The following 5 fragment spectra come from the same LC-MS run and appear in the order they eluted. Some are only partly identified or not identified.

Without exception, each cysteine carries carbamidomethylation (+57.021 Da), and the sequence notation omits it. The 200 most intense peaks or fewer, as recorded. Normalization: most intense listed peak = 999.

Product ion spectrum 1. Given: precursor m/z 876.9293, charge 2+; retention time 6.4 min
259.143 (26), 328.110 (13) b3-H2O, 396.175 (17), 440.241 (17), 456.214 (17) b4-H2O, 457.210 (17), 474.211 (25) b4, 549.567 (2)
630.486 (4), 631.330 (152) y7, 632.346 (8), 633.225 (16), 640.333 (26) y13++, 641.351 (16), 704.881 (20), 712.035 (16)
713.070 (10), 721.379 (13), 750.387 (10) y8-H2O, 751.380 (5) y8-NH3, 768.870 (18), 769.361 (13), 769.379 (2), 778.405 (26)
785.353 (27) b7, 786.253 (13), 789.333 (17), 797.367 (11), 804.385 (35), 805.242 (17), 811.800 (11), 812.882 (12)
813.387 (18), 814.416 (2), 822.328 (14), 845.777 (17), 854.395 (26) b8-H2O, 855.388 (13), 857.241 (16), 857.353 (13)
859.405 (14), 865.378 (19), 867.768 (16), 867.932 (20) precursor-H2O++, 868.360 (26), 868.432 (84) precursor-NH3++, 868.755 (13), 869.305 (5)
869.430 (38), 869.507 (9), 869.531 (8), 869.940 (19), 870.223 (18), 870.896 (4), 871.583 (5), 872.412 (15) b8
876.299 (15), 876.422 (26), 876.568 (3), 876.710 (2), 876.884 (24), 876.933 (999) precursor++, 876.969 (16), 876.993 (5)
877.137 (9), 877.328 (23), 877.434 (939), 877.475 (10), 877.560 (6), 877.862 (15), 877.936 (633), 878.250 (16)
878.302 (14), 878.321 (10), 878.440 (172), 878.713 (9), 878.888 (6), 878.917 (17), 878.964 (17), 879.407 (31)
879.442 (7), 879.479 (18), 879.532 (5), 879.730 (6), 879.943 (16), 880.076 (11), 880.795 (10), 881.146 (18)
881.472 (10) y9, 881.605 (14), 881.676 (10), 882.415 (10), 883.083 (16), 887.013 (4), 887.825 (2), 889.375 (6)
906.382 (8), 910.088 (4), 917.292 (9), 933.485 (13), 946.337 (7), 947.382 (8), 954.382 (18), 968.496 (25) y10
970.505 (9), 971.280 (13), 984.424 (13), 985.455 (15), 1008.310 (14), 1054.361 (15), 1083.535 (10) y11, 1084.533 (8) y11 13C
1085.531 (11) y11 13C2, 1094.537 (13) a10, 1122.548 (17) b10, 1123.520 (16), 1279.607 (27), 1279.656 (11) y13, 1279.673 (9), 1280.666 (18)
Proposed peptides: {"ESEKPVDSLHPGSATAK": "highly likely, 90%"}
Error: -14.2 ppm; Cleavages seen: 5 of 16; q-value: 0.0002; Stretches of unproven order: E1-K4, P5-V6, L9-H10, P11-K17

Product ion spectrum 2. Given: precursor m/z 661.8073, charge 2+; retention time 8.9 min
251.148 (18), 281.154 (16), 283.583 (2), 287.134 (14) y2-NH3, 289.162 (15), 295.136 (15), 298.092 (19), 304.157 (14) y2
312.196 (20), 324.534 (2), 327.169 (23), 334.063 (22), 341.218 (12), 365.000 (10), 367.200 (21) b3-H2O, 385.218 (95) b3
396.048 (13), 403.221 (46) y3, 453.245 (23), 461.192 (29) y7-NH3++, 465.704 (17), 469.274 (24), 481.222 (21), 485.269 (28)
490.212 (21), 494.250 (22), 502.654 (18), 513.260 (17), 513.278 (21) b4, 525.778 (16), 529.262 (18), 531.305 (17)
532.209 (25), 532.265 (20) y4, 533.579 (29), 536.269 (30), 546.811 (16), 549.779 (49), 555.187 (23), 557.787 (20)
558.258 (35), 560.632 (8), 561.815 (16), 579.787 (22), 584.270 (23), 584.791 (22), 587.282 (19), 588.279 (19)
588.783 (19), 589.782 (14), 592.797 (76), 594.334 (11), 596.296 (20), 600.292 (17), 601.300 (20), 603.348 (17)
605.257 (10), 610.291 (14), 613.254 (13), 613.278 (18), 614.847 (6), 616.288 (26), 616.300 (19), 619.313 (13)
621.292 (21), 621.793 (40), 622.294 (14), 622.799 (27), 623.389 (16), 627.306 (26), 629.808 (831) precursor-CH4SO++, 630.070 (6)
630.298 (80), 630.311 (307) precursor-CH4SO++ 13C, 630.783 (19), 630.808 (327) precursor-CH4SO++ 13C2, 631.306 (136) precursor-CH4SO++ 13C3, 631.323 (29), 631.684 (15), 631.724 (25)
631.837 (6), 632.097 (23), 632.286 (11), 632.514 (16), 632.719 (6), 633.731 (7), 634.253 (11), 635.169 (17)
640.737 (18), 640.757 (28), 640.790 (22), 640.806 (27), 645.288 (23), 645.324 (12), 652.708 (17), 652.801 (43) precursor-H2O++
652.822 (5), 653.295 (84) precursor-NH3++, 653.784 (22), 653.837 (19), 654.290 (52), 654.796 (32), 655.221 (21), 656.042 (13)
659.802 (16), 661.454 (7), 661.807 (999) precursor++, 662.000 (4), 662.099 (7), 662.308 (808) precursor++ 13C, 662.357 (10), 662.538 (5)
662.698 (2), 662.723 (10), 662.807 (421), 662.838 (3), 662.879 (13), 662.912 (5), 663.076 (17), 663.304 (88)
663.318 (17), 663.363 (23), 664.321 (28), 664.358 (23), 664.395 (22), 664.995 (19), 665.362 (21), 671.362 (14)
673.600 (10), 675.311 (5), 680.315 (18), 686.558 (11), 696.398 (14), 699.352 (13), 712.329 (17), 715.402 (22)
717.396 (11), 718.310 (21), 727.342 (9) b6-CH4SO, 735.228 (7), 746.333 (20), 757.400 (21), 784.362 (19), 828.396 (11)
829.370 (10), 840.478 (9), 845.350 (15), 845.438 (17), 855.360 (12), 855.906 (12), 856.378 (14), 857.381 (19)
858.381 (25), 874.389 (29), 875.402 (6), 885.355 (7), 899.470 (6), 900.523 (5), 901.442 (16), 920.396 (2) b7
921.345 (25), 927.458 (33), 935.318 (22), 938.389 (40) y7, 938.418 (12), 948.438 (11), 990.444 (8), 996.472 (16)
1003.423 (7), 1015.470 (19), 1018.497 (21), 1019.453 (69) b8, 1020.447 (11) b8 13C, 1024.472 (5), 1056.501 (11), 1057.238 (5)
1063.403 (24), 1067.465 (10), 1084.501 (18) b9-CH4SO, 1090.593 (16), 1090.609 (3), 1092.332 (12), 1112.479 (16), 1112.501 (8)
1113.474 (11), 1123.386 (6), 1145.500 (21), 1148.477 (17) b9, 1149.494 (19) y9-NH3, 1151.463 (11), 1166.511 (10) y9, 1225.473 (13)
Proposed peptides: {"RLDQMM[Oxidation]EVER": "about even, 45%", "RLDQM[Oxidation]MEVER": "about even, 45%"}

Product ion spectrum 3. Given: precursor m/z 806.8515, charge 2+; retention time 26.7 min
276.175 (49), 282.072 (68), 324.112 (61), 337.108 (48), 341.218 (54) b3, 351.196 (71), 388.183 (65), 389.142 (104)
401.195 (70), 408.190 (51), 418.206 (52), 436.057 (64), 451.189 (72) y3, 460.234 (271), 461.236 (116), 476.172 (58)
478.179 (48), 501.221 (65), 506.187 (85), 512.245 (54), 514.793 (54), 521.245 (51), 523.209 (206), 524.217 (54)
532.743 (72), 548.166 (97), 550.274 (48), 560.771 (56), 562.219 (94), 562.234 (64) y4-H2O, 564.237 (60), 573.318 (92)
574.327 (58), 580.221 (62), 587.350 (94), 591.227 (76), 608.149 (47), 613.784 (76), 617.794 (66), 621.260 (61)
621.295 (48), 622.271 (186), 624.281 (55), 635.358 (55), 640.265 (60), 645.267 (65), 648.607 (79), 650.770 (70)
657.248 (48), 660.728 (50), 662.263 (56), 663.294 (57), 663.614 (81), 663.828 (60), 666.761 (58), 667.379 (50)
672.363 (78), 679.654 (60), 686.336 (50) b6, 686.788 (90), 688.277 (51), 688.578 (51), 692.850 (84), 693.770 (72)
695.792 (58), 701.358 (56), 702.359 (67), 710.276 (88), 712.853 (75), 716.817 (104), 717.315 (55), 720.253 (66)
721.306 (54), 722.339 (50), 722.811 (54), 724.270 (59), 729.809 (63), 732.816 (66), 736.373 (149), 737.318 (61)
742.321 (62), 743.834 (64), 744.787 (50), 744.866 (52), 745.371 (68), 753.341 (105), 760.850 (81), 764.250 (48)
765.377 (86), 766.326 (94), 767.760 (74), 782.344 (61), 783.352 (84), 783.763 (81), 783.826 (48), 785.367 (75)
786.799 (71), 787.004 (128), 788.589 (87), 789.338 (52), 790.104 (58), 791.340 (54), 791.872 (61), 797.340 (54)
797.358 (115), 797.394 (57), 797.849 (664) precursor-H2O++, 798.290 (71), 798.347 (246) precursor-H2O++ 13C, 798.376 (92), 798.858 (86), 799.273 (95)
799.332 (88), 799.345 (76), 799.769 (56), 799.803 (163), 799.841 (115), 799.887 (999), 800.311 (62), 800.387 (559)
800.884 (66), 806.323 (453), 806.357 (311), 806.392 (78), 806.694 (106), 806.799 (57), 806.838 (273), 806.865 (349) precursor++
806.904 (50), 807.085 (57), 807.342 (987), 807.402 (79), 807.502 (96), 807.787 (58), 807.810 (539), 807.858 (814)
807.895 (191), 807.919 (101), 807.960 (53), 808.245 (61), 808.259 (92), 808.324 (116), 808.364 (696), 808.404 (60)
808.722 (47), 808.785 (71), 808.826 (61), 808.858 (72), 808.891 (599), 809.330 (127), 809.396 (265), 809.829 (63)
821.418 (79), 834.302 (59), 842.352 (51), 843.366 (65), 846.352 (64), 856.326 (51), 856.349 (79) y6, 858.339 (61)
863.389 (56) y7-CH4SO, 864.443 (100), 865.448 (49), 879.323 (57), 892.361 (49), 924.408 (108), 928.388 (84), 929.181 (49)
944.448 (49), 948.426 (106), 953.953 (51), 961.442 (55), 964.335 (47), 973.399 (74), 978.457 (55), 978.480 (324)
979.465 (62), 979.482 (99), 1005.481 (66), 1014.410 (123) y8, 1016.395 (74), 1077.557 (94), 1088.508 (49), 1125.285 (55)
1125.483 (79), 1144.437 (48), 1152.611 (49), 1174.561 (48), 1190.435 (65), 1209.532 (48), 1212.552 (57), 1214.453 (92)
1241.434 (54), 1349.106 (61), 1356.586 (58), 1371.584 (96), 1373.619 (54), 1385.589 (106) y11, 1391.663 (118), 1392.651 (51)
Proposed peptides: {"QVLEESAFEEM[Oxidation]ER": "highly likely, 90%"}
Error: -12.5 ppm; Cleavages seen: 6 of 12; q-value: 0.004; Stretches of unproven order: Q1-V2, F8-E10, M11-R13

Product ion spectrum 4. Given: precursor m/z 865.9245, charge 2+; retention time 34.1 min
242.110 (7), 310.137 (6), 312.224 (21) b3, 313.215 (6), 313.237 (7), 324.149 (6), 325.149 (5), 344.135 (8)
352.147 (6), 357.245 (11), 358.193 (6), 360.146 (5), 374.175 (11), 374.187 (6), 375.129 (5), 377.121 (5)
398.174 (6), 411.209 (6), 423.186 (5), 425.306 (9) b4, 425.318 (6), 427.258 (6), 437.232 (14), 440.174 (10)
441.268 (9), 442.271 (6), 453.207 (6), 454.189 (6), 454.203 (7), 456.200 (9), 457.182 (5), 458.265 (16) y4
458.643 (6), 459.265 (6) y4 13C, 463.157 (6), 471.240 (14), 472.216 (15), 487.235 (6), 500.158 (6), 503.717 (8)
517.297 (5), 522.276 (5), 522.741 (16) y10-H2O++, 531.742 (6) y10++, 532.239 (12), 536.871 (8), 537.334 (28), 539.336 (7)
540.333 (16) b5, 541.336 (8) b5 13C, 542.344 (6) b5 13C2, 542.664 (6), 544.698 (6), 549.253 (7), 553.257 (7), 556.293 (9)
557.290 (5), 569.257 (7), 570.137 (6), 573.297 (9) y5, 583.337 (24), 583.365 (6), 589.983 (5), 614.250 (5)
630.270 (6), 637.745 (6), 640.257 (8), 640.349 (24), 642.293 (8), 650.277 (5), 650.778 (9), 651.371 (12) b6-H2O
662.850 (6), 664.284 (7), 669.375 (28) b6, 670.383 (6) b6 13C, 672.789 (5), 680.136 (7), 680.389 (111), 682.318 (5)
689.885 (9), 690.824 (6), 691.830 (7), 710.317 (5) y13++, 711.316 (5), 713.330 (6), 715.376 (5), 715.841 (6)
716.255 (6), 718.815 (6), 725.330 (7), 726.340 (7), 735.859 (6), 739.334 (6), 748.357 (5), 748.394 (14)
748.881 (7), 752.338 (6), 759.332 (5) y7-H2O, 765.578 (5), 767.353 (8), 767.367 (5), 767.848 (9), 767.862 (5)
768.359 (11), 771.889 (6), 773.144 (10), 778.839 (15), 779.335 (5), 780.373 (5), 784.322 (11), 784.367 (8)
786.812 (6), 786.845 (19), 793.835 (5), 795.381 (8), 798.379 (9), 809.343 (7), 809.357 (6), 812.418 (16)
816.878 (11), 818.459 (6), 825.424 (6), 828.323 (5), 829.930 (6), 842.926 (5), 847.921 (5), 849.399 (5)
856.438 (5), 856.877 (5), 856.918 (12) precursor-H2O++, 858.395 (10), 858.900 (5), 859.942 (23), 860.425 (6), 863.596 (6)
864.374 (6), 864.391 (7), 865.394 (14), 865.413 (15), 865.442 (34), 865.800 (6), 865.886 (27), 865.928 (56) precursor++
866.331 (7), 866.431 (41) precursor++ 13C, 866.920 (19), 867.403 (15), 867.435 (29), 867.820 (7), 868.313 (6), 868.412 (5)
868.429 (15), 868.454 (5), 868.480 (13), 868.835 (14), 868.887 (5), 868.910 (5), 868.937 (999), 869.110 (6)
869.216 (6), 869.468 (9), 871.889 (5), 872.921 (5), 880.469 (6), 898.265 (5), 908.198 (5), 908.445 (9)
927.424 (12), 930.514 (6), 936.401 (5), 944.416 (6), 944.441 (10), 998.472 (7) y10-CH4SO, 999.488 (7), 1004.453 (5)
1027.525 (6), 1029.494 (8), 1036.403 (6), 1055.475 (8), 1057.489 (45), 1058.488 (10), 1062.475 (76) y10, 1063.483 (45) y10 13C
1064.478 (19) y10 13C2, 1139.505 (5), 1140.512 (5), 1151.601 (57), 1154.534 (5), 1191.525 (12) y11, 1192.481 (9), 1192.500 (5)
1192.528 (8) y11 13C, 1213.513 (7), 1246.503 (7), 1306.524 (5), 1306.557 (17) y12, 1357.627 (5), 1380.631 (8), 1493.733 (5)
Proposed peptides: {"VVILDEPTSGM[Oxidation]DPVSR": "highly likely, 90%"}
Error: -12.2 ppm; Cleavages seen: 6 of 15; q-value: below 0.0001; Stretches of unproven order: V1-I3, P7-M11, P13-R16

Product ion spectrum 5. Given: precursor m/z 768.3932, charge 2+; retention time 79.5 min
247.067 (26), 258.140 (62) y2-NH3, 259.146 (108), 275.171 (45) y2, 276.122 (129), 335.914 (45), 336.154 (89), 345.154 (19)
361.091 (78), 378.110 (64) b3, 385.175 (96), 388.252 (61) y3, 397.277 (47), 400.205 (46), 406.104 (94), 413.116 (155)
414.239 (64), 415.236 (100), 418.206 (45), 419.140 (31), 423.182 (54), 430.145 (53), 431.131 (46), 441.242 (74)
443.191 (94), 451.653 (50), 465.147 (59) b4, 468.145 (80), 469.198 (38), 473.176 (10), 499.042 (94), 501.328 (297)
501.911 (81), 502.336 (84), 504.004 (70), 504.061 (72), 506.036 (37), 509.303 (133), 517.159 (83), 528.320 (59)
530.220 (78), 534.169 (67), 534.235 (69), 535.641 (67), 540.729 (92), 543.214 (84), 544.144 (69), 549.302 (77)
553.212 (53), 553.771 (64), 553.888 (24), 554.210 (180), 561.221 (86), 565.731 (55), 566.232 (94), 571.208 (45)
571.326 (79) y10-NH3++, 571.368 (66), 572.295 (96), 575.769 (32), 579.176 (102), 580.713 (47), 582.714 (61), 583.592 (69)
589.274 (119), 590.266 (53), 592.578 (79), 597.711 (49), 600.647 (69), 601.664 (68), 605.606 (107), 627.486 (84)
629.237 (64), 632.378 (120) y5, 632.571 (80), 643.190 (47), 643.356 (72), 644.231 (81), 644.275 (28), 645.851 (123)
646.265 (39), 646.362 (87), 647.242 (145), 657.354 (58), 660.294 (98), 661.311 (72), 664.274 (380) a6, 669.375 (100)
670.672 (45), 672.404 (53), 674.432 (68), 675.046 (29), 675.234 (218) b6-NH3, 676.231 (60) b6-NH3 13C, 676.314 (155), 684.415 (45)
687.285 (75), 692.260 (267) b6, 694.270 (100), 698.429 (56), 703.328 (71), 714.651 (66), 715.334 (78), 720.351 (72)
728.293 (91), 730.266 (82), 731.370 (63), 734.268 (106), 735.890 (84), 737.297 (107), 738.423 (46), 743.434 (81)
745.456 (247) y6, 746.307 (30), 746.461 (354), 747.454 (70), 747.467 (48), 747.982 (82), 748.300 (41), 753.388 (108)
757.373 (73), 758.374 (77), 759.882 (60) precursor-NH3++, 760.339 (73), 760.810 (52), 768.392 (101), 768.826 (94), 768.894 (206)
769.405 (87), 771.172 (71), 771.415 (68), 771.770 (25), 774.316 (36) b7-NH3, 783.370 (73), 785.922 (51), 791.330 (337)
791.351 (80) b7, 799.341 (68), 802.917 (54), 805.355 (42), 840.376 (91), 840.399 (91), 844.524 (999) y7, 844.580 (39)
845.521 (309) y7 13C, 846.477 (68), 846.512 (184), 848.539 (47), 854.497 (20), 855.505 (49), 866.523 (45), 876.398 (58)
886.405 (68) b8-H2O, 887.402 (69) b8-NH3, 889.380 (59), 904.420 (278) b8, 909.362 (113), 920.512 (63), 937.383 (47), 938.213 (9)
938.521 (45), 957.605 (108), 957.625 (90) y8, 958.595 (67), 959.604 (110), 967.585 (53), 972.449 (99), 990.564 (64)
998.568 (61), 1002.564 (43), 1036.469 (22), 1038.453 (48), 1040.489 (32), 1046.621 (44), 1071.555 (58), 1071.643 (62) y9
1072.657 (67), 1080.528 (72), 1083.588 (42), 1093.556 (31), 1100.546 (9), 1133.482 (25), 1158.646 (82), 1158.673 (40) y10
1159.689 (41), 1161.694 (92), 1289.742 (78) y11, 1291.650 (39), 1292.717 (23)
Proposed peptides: {"MDMSNIVLMLIQK": "highly likely, 90%"}
Error: -13.2 ppm; Cleavages seen: 9 of 12; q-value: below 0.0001; Stretches of unproven order: M1-D2, M9-L10, Q12-K13

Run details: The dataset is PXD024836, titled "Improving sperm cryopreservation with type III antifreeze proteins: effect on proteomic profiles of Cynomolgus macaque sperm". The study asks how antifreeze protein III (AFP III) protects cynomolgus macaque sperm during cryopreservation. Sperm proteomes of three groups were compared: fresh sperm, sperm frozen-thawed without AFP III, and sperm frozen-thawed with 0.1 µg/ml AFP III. Recorded for this sample: organism: Macaca fascicularis; material: sperm. Digested with trypsin. Run on timsTOF Pro.